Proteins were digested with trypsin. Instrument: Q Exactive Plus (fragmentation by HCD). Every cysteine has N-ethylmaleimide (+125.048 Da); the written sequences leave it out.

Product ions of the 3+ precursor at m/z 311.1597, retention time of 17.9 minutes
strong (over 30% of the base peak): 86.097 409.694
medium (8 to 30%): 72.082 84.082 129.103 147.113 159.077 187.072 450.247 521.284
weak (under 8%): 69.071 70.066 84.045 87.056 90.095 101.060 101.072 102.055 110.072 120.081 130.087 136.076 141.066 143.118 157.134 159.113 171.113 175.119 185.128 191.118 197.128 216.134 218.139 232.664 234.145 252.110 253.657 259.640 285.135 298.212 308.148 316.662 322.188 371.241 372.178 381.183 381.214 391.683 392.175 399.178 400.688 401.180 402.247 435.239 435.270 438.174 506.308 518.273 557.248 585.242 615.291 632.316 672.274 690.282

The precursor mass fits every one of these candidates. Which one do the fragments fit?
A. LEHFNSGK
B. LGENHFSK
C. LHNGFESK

B; LGENHFSK.

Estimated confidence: almost certain
Matched peaks:
| m/z | ion |
|---|---|
| 84.045 | Imm-E-18 |
| 84.082 | Imm-K-17 |
| 86.097 | Imm-L/I |
| 87.056 | Imm-N |
| 102.055 | Imm-E |
| 110.072 | Imm-H |
| 120.081 | Imm-F |
| 129.103 | y1-18 |
| 130.087 | y1-17 |
| 143.118 | a2 |
| 147.113 | y1 |
| 159.077 | int. GE-28 |
| 171.113 | b2 |
| 187.072 | int. GE |
| 216.134 | y2-18 |
| 234.145 | y2 |
| 252.110 | int. NH |
| 259.640 | y4^2 |
| 285.135 | int. HF |
| 308.148 | y5-17^2 |
| 316.662 | y5^2 |
| 372.178 | y6-18^2 |
| 381.183 | y6^2 |
| 381.214 | y3 |
| 399.178 | int. NHF |
| 400.688 | y7-18^2 |
| 401.180 | y7-17^2 |
| 409.694 | y7^2 |
| 438.174 | int. GENH |
| 518.273 | y4 |
| 615.291 | y5-17 |
| 632.316 | y5 |